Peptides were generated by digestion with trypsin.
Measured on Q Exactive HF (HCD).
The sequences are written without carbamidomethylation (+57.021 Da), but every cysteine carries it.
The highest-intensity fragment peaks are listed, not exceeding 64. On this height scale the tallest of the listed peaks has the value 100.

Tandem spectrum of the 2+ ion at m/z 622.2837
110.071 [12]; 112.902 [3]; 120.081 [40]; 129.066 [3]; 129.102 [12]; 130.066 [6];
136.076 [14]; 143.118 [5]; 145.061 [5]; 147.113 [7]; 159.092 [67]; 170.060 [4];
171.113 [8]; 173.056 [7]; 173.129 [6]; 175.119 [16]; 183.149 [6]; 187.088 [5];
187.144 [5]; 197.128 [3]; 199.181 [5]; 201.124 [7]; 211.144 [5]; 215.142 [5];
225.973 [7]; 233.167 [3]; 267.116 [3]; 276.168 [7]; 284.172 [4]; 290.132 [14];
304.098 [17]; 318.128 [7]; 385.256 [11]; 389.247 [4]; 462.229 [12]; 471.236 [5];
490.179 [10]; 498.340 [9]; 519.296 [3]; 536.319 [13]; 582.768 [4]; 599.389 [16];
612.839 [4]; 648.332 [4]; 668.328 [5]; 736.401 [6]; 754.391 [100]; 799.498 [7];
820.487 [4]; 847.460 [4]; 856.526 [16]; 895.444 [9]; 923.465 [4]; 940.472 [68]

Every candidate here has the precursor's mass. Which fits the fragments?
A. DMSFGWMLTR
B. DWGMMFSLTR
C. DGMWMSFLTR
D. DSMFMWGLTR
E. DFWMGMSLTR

The answer is C, DGMWMSFLTR. Tally of matched b and y ions: 3 for A, 5 for B, 9 for C, 3 for D and 3 for E.

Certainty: secure
Fragment assignments: Imm-F 120.081, a2 145.061, Imm-W 159.092, b2 173.056, y1 175.119, y2 276.168, internal MW-CO 290.132, b3 304.098, internal MW 318.128, y3 389.247, y7-NH3 2+ 462.229, b4 490.179, y4-NH3 519.296, y4 536.319, y6 754.391, y7 940.472
Looks chimeric with: LSHSWGLNLGSLTLPLR, 3+, precursor 622.02. Ions: b2 201.124, y3 385.256, y4 498.340, y5 599.389, y8 856.526, b8 895.444